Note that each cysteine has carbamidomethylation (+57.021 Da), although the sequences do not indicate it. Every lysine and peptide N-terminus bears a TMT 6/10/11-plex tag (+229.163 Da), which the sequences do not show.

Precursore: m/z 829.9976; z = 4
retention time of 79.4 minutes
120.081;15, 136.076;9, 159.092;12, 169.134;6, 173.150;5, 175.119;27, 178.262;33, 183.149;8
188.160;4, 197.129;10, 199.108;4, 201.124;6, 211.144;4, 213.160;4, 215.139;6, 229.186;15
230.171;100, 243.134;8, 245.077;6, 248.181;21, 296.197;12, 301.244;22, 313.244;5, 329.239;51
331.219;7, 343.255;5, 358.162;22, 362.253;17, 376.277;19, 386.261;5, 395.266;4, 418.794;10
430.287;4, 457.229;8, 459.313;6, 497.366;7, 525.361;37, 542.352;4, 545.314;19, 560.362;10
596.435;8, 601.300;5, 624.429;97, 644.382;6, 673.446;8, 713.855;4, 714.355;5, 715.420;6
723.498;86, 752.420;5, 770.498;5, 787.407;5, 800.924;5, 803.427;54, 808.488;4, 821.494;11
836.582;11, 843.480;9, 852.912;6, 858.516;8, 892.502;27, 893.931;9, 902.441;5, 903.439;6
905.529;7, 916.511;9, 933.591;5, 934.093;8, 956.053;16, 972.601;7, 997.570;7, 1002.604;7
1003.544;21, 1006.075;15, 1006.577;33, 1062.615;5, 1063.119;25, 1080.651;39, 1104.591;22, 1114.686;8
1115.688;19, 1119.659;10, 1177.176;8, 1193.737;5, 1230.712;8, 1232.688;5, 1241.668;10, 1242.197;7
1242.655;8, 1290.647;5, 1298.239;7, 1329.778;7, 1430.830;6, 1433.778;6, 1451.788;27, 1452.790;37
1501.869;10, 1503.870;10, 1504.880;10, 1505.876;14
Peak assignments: y1 +R at 175.119; y7 at 803.427; y8 +L at 916.511; y9 +S at 1003.544; y10 +T at 1104.591; y13 +PLH at 1451.788; y16 2+ +TTK at 1006.075; y17 2+ +L at 1062.615; b1 +V at 329.239; b3 +PV at 525.361; b4 +V at 624.429; b5 +V at 723.498; b6 +L at 836.582; b8 +ED at 1080.651; b9 +I at 1193.737; b13 2+ at 933.591; y13-H2O at 1433.778; y16-NH3 2+ at 997.570; y20-NH3 2+ at 1232.688; a1 at 301.244; a3 at 497.366; a4 at 596.435; internal-PVV at 296.197; internal-LED at 358.162; internal-PVVV at 395.266; internal-VLED at 457.229; internal-TTK-H2O at 542.352; internal-TTK at 560.362; internal-LTTK at 673.446; cleaved tag at 230.171; b13 2+ isotope at 934.093; y16 2+ isotope at 1006.577; y13 isotope at 1452.790
Proposed sequence: VPVVVLEDILTTKPLHTSLPTTSLER 0.99
Modified residues: only the fixed ones; Molecular formula: C145[13C]8H260N34[15N]2O44; Calculated monoisotopic mass: 3315.9423 Da; Error: +5.7 ppm; Matched intensity: 57%; Backbone bonds with an ion: 14 of 25; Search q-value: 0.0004; Precursor neutral mass: 3315.961 Da

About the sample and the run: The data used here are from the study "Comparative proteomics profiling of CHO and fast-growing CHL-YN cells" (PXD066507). Species: Cricetulus griseus. The study compares the proteomes of antibody-producing Chinese hamster lung (CHL-YN) cells, antibody-producing CHO-K1 cells and Chinese hamster lung tissue. The aim is to find which features of the fast-growing CHL-YN host come from the tissue and which are unique to the cell line. Biological triplicates of each group were TMT10plex-labelled, pooled and fractionated into 24 fractions, so each run holds all groups. Experimental condition: tmt channels: CHO-K1-IgG cells, CHL-YN-IgG cells, lung tissue (triplicates); fraction: 24. Proteolysis: trypsin. The peptide ions were fragmented by HCD; the mass spectrometer was Orbitrap Fusion Lumos.